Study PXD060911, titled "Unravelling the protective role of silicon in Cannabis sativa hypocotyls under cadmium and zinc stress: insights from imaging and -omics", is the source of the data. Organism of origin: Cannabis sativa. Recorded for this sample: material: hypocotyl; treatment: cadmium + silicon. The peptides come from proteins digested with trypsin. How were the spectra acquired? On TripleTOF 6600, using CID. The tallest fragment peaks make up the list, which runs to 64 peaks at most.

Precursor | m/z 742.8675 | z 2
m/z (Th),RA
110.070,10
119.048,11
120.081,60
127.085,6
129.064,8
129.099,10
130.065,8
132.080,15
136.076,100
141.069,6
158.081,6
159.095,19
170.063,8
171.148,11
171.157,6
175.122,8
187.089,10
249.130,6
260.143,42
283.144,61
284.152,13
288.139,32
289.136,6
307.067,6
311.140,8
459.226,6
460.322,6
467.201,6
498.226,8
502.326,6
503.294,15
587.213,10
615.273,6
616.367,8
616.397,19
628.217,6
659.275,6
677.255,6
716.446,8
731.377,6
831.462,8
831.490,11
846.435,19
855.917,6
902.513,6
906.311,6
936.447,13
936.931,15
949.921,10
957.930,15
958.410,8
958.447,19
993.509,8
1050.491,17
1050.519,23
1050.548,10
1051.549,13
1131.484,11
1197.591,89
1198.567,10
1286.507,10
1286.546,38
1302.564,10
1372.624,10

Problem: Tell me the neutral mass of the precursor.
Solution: 1483.720 Da, calculated as (m/z − 1.00728) × 2.

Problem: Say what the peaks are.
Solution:
* 175.12 = y1
* 503.29 = y4
* 616.37 = y5
* 846.44 = y7
* 993.51 = y8
* 1050.52 = y9
* 1197.59 = y10
* 288.14 = b2
* 260.14 = a2
* 120.08 = Imm-F

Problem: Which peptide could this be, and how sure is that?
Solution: TWFGFDDIQSIR
Est. probability: 99%

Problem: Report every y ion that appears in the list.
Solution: y1, y4, y5, y7, y8, y9 and y10.